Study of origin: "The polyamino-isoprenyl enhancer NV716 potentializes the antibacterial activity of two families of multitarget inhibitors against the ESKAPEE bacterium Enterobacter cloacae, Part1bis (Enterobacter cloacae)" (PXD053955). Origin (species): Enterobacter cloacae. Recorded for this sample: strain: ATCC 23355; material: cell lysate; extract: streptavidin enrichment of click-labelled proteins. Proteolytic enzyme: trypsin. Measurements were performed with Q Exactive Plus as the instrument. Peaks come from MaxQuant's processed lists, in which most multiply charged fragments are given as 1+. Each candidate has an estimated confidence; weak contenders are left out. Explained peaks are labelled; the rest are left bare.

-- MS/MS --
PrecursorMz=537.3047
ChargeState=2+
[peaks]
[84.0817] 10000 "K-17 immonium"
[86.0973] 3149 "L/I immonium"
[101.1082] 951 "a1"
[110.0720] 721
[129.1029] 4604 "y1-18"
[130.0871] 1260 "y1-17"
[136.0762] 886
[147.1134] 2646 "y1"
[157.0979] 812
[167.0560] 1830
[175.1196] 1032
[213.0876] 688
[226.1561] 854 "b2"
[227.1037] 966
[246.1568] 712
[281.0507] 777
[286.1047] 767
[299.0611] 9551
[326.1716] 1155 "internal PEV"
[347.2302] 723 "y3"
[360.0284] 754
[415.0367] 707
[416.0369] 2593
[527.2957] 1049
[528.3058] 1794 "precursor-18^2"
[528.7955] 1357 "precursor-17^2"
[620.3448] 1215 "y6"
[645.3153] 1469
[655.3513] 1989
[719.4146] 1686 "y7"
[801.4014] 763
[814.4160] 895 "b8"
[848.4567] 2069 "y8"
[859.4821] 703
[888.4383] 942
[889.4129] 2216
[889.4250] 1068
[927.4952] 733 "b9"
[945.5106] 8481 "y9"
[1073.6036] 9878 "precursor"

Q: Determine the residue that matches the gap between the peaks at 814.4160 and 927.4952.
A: Delta = 113.0792; match: leucine or isoleucine (L/I) (residue mass 113.0841).

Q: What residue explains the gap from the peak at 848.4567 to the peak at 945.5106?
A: The spacing comes out at 97.0539. That corresponds to proline (P), residue mass 97.0528.

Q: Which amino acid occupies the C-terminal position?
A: Residue: lysine (K).

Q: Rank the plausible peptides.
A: KPEVMAASLK
How sure: 0.99

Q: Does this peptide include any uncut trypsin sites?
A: Missed cleavages: none.

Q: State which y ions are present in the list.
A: y1, y3, y6, y7, y8 and y9.

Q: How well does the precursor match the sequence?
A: The m/z calculates to 537.3048, so the error is -0.2 ppm.